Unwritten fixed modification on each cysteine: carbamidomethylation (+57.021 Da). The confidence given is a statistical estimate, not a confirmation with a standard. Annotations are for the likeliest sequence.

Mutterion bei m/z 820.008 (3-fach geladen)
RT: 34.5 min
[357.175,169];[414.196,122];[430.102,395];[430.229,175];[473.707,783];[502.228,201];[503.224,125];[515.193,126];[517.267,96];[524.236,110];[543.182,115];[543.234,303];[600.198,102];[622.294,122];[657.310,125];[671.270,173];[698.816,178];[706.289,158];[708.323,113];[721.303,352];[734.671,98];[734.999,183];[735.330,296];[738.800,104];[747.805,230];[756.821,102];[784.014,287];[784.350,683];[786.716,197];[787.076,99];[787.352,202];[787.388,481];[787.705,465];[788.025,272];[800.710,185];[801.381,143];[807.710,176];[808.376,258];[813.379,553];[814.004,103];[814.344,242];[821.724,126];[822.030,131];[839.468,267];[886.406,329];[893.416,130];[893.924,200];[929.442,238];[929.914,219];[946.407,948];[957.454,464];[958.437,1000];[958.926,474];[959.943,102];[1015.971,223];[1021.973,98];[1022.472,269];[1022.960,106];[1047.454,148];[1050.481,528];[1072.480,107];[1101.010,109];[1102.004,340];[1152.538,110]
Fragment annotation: 721.303 -> y7; 946.407 -> y9 +PQ; 473.707 -> y9(2+); 1047.454 -> y10 +T; 524.236 -> y10(2+); 886.406 -> y17(2+); 929.914 -> y18(2+) +S; 958.437 -> y19(2+) +G; 1072.480 -> y21(2+) +DL; 430.102 -> b3 +S(+79.97)FD; 543.182 -> b4 +L; 600.198 -> b5 +G; 706.289 -> b13(2+); 756.821 -> b14(2+) +T; 502.228 -> b5-H3PO4; 657.310 -> b13-H3PO4(2+); 747.805 -> b14-H2O(2+); 787.352 -> p-H3PO4(3+); 814.004 -> p-H2O(3+); 814.344 -> p-NH3(3+)
Possible identities:
* S(+79.97)FDLGSPKPGDETTPQGDSADEK (probable)
Elemental formula: C99H153N26O45P
Calculated monoisotopic mass: 2457.0221 Da
Share of listed intensity explained: 37%
Backbone bonds with an ion: 8 of 22
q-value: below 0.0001
Order not shown by the fragments: S1-F2, P7-T13, P15-Q16, G17-K23

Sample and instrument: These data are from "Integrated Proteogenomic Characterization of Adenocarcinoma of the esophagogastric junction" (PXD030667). Species of origin: Homo sapiens. For digestion, trypsin was used. Spectrometer: autoflex.